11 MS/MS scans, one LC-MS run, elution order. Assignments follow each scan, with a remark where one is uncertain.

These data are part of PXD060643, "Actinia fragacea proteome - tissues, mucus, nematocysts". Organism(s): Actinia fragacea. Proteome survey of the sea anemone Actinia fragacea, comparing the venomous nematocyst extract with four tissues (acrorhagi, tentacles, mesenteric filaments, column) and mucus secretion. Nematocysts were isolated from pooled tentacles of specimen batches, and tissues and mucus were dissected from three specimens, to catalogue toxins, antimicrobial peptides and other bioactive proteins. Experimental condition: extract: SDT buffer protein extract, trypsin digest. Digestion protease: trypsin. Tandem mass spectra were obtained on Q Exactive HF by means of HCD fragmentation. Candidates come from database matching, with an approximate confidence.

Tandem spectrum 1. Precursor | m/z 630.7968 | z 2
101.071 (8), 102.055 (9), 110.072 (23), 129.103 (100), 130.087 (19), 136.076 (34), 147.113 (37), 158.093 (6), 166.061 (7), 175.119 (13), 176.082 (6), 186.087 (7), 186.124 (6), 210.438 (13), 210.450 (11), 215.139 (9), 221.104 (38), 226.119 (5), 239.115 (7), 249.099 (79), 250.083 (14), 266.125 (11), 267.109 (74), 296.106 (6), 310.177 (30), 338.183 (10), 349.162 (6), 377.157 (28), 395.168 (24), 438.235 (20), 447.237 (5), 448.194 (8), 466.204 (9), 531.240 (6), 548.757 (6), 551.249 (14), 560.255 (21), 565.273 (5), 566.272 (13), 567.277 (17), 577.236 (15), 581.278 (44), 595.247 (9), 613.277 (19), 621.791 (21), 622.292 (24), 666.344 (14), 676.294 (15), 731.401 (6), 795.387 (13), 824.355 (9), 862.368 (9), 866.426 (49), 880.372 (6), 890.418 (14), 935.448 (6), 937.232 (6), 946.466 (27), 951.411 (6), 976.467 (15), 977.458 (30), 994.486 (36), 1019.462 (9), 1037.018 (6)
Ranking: no peptide assigned
Measured neutral mass: 1259.579 Da

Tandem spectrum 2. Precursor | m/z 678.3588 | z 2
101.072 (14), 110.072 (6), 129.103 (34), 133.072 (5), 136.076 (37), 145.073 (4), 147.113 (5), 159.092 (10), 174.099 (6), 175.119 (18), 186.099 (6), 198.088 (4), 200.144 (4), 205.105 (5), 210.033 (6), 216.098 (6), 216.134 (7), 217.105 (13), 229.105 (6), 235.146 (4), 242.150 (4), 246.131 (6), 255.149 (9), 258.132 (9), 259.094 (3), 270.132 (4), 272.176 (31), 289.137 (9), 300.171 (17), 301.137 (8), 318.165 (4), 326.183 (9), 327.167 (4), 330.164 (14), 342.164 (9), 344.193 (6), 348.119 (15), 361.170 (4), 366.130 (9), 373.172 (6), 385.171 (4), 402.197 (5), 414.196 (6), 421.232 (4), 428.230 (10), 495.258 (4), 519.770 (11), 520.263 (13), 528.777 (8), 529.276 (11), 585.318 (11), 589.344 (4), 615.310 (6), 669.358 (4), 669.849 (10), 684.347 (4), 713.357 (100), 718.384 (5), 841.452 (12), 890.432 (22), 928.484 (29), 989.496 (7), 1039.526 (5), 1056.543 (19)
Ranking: no confident match
Measured neutral mass: 1354.703 Da

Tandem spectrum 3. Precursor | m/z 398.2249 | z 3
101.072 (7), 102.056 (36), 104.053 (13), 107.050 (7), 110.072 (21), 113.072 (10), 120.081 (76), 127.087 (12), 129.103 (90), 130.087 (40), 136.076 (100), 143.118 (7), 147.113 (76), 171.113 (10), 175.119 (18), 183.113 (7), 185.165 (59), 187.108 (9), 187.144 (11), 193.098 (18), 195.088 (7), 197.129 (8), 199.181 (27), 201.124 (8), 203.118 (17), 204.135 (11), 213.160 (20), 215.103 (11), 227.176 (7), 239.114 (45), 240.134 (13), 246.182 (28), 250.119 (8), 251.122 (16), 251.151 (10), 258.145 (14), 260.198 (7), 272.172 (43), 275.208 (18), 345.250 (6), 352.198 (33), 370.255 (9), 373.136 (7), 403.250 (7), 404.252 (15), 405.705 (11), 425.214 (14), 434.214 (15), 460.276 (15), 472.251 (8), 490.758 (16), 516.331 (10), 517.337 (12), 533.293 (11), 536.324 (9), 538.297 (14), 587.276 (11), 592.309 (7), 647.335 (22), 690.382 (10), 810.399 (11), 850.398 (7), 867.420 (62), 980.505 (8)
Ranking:
  VLLGYNEEKK (prob. 99%)
Explained intensity: 54%
Protein match: Uncharacterized protein LOC116290938 (LOC116290938, A0A6P8HMQ5)
Measured neutral mass: 1191.653 Da
Order taken from the database: V1-L2
Marked peaks:
102.056 → imm E
129.103 → y1-H2O
130.087 → y1-NH3
136.076 → imm Y
143.118 → internal-LG-CO
147.113 → y1
171.113 → internal-LG
185.165 → a2
199.181 → internal-LL-CO
213.160 → b2
227.176 → internal-LL
258.145 → y4-H2O(2+)
275.208 → y2
373.136 → internal-NEE
404.252 → y3
405.705 → y6(2+)
434.214 → y7(2+)
490.758 → y8(2+)
533.293 → y4
538.297 → y9-H2O(2+)
647.335 → y5
810.399 → y6
850.398 → y7-NH3
867.420 → y7
980.505 → y8

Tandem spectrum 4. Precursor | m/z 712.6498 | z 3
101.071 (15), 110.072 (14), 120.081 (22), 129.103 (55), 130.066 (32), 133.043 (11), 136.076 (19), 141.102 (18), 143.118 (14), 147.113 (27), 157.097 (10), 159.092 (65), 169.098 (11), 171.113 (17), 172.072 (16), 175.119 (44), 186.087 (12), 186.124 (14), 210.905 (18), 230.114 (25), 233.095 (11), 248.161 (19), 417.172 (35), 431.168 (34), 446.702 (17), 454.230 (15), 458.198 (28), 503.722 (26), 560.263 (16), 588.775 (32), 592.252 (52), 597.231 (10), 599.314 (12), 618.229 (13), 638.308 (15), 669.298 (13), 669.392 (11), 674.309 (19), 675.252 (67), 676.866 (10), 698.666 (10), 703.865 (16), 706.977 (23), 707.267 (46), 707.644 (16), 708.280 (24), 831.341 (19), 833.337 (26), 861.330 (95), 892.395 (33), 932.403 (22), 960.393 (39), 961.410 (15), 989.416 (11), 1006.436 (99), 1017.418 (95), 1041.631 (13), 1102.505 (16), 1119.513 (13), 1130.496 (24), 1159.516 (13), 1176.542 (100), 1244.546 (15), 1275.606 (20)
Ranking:
  DRADC(+57.02)GWVGINK(+57.02)DQC(+57.02)ER (prob. 75%)
Measured neutral mass: 2134.928 Da
Marked peaks:
101.071 → imm Q
129.103 → internal-VG-CO
133.043 → imm C(cam)
143.118 → internal-GI-CO
157.097 → internal-VG
159.092 → imm W
171.113 → internal-GI
175.119 → y1
431.168 → b7(2+)
446.702 → y6(2+)
458.198 → b4
503.722 → y7(2+)
560.263 → y8(2+)
588.775 → y9(2+)
592.252 → y4
618.229 → b5
638.308 → y10(2+)
674.309 → y16(3+)
675.252 → b6
706.977 → prec-NH3(3+)
833.337 → a7
861.330 → b7
892.395 → y6
932.403 → a8
960.393 → b8
989.416 → y7-NH3
1006.436 → y7
1017.418 → b9
1102.505 → y8-NH3
1119.513 → y8
1130.496 → b10
1159.516 → y9-NH3
1176.542 → y9
1244.546 → b11
1275.606 → y10

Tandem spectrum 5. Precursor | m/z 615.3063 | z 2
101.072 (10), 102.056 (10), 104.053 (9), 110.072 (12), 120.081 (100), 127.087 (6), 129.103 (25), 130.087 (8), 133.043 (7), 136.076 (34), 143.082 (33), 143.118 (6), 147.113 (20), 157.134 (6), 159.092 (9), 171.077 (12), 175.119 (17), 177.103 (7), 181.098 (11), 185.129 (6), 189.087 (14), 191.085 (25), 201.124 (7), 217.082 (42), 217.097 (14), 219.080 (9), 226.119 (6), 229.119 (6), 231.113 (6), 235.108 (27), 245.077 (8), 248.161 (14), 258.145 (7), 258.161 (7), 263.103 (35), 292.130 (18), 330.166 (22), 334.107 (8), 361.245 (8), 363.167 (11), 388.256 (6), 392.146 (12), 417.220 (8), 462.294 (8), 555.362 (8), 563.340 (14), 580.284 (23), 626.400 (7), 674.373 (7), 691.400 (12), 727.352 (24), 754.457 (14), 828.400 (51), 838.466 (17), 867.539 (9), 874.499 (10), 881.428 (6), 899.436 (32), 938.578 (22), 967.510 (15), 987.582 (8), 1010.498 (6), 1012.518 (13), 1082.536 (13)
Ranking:
  TDLATFYQNR with an M+1 precursor (prob. 99%)
Explained intensity: 40%
Protein match: Mitochondrial import receptor subunit TOM70-like (LOC116292097, A0A6P8HRE5)
Measured neutral mass: 1228.598 Da (M+1 peak)
Order taken from the database: T1-D2, Q8-N9
Marked peaks:
101.072 → imm Q
120.081 → imm F
136.076 → imm Y
175.119 → y1
189.087 → a2
217.082 → b2
330.166 → b3
417.220 → y3
580.284 → y4
727.352 → y5
828.400 → y6
881.428 → y7-H2O
899.436 → y7
1012.518 → y8

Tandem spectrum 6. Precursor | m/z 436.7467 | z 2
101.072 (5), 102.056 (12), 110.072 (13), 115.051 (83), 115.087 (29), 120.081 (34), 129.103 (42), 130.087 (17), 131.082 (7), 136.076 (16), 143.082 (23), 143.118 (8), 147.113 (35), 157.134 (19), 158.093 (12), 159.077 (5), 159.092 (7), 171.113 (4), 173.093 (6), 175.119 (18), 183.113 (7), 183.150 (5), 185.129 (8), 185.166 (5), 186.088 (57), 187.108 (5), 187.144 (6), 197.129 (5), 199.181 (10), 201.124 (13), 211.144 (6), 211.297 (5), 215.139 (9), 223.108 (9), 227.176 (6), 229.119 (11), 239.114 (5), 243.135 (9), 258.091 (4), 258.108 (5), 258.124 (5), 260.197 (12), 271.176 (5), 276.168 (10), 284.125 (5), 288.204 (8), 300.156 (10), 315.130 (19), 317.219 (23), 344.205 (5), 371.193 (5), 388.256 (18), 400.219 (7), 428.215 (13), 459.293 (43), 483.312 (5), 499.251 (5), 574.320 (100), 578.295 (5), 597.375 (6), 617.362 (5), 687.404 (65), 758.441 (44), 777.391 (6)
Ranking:
  (+43.01)-AALDAAGLK (prob. 90%)
Explained intensity: 71%
Protein match: Betaine--homocysteine S-methyltransferase 1-like (LOC116294619, A0A6P8HSE7)
Measured neutral mass: 871.479 Da
Order taken from the database: none
Marked peaks:
115.051 → b1
115.087 → internal-AA-CO
129.103 → y1-H2O
130.087 → y1-NH3
143.082 → internal-AA
143.118 → internal-GL-CO
147.113 → y1
157.134 → internal-AL-CO
158.093 → a2
171.113 → internal-GL
185.129 → internal-AL
186.088 → b2
201.124 → internal-LD-CO
229.119 → internal-LD
258.108 → internal-DAA
260.197 → y2
271.176 → a3
300.156 → internal-ALD
315.130 → internal-DAAG
317.219 → y3
344.205 → y7(2+)
371.193 → internal-ALDA
388.256 → y4
459.293 → y5
574.320 → y6
687.404 → y7
758.441 → y8

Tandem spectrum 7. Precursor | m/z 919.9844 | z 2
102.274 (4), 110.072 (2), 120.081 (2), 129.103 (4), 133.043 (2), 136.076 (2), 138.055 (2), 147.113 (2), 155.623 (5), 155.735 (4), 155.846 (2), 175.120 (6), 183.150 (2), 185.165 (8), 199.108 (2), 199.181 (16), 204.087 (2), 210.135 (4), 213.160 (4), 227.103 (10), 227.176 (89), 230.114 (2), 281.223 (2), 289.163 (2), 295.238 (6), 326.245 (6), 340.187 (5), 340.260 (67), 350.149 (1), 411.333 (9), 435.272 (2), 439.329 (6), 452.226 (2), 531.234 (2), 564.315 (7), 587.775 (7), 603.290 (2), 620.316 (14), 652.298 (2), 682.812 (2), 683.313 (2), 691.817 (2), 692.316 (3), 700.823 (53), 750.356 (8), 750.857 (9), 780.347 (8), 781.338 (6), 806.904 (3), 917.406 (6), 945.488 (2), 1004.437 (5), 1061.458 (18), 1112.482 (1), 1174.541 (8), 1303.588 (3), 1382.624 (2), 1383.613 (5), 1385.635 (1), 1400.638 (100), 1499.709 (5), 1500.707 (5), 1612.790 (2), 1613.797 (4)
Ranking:
  ILLVPEIGAH(+15.99)C(+57.02)PAYNR (prob. 30%)
Measured neutral mass: 1837.954 Da
Marked peaks:
110.072 → imm H
133.043 → imm C(cam)
136.076 → imm Y
175.120 → y1
185.165 → internal-LV-CO
199.108 → internal-PE-CO
199.181 → a2
213.160 → internal-LV
227.103 → internal-PE
227.176 → b2
289.163 → y2
326.245 → internal-LLV
340.187 → internal-PEI
340.260 → b3
411.333 → a4
439.329 → b4
452.226 → y3
531.234 → y9(2+)
587.775 → y10(2+)
603.290 → y5-NH3
620.316 → y5
652.298 → y11(2+)
691.817 → y12-H2O(2+)
692.316 → y12-NH3(2+)
700.823 → y12(2+)
750.356 → y13(2+)
750.857 → y13(2+) isotope
780.347 → y6
806.904 → y14(2+)
1004.437 → y8
1061.458 → y9
1174.541 → y10
1303.588 → y11
1382.624 → y12-H2O
1383.613 → y12-NH3
1400.638 → y12
1499.709 → y13
1500.707 → y13 isotope
1612.790 → y14
1613.797 → y14 isotope

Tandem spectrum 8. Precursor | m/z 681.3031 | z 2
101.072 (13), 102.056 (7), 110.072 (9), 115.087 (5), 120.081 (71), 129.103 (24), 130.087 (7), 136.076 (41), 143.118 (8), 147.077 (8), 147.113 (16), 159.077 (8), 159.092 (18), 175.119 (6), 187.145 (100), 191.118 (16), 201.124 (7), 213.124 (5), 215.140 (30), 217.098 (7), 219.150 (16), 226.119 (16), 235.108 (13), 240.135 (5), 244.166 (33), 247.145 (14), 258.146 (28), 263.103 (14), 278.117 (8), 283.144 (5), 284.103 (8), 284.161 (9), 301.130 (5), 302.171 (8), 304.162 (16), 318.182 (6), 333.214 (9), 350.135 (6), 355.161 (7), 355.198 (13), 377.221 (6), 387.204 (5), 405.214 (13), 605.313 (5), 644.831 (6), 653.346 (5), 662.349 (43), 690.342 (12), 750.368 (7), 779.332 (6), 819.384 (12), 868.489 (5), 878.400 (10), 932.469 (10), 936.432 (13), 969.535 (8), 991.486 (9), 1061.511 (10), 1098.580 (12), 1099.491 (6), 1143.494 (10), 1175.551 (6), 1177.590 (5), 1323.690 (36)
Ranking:
  FDYGEYLDDPK (prob. 75%)
Measured neutral mass: 1360.592 Da
Marked peaks:
102.056 → imm E
120.081 → imm F
129.103 → y1-H2O
130.087 → y1-NH3
136.076 → imm Y
147.113 → y1
235.108 → a2
244.166 → y2
263.103 → b2
350.135 → internal-YGE
750.368 → y6
936.432 → y8
1099.491 → y9

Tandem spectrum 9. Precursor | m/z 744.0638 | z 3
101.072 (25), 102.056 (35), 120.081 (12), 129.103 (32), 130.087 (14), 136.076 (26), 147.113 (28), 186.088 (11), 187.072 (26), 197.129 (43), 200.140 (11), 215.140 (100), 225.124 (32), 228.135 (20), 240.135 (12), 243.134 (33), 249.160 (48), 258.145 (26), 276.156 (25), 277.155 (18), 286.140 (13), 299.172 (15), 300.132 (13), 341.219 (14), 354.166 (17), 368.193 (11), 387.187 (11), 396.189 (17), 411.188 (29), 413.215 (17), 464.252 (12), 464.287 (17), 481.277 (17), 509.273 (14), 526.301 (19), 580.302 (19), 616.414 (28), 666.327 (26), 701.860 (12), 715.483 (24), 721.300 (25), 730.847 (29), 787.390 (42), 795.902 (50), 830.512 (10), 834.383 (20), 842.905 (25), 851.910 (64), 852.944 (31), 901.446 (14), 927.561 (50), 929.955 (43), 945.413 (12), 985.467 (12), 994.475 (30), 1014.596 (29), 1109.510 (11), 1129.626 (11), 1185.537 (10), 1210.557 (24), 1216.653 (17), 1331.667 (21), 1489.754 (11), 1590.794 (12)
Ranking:
  IGQNLITSADSDSPDVSLLRK with an M+1 precursor (prob. 99%)
Explained intensity: 36%
Protein match: Nesprin-1-like (LOC116308019, A0A6P8J3K3)
Measured neutral mass: 2229.170 Da (M+1 peak)
Order taken from the database: I1-Q3, S17-R20
Marked peaks:
101.072 → imm Q
129.103 → y1-H2O
130.087 → y1-NH3
147.113 → y1
200.140 → y3-NH3(2+)
299.172 → b3
300.132 → internal-GQN
341.219 → internal-NLI
396.189 → b4-NH3
413.215 → b4
464.287 → y8(2+)
509.273 → b5-NH3
526.301 → b5
616.414 → y5
701.860 → y13(2+)
715.483 → y6
787.390 → y15-NH3(2+)
795.902 → y15(2+)
830.512 → y7
927.561 → y8
1014.596 → y9
1129.626 → y10
1216.653 → y11
1331.667 → y12
1489.754 → y14
1590.794 → y15

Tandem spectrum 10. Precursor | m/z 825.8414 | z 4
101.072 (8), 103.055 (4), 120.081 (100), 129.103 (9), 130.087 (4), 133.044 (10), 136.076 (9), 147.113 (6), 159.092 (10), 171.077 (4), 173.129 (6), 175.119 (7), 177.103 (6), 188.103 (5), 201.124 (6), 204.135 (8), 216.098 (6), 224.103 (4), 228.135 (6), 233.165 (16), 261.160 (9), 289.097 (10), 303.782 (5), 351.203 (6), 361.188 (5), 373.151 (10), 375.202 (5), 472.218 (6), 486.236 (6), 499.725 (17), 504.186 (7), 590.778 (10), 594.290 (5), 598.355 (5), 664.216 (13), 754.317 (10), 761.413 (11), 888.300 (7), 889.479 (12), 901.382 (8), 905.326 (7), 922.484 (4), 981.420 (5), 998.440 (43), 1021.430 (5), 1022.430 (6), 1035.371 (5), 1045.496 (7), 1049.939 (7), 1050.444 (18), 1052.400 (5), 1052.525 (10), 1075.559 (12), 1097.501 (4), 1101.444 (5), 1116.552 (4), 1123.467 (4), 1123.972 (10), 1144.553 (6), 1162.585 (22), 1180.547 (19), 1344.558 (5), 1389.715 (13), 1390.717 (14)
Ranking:
  NTC(+57.02)QC(+57.02)PSGFFGSLC(+57.02)EHASC(+57.02)VPFC(+57.02)ENFGK with an M+3 precursor (prob. 99%)
Explained intensity: 57%
Protein match: Mucin-5AC-like (LOC116293413, A0A6P8HLS4)
Measured neutral mass: 3299.336 Da (M+3 peak)
Order taken from the database: N1-T2, C3-Q4, P6-G8, S12-A17, S18-C19, E24-N25
Marked peaks:
101.072 → imm Q
120.081 → imm F
129.103 → y1-H2O
130.087 → y1-NH3
133.044 → imm C(cam)
147.113 → y1
173.129 → internal-SL-CO
188.103 → a2
201.124 → internal-SL
204.135 → y2
216.098 → b2
289.097 → internal-C(+57.02)Q
351.203 → y3
499.725 → y8(2+)
504.186 → b4
594.290 → y5
664.216 → b5
754.317 → y6
888.300 → b8-NH3
901.382 → y7
905.326 → b8
981.420 → y8-NH3
998.440 → y8
1021.430 → y17(2+)
1035.371 → b9-NH3
1049.939 → y18(2+)
1050.444 → y18(2+) isotope
1052.400 → b9
1097.501 → y9
1123.467 → y19(2+)
1123.972 → y19(2+) isotope
1344.558 → y11

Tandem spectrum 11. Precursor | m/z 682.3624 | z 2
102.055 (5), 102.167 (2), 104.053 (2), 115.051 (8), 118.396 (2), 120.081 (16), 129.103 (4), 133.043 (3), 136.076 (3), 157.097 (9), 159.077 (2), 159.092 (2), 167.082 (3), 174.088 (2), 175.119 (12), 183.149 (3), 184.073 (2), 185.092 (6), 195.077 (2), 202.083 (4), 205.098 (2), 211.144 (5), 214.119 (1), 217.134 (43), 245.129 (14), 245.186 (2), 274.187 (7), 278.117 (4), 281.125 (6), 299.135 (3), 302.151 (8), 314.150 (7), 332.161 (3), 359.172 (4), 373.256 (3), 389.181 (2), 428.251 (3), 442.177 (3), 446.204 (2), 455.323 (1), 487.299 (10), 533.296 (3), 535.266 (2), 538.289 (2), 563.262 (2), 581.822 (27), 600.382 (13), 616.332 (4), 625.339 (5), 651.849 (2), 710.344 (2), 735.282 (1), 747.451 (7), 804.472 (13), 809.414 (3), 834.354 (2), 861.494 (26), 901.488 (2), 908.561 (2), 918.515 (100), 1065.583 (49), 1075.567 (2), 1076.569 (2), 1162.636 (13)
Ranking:
  (+43.01)-ASPFGGGFINVVR (prob. 85%)
Explained intensity: 87%
Protein match: RNA-binding protein 25-like isoform X1 (LOC116309075, A0A6P8J6Q8)
Measured neutral mass: 1362.710 Da
Order taken from the database: none
Marked peaks:
115.051 → b1
120.081 → imm F
157.097 → internal-SP-CO
167.082 → internal-SP-H2O
174.088 → a2
175.119 → y1
184.073 → b2-H2O
185.092 → internal-SP
202.083 → b2
205.098 → internal-FG
214.119 → internal-NV
217.134 → internal-PF-CO
245.129 → internal-PF
274.187 → y2
281.125 → b3-H2O
299.135 → b3
302.151 → internal-PFG
314.150 → internal-SPF-H2O
332.161 → internal-SPF
359.172 → internal-PFGG
373.256 → y3
389.181 → internal-SPFG
446.204 → b4
487.299 → y4
533.296 → y10(2+)
563.262 → internal-PFGGGF
581.822 → y11(2+)
600.382 → y5
616.332 → y12-H2O(2+)
625.339 → y12(2+)
747.451 → y6
804.472 → y7
861.494 → y8
901.488 → y9-NH3
918.515 → y9
1065.583 → y10
1162.636 → y11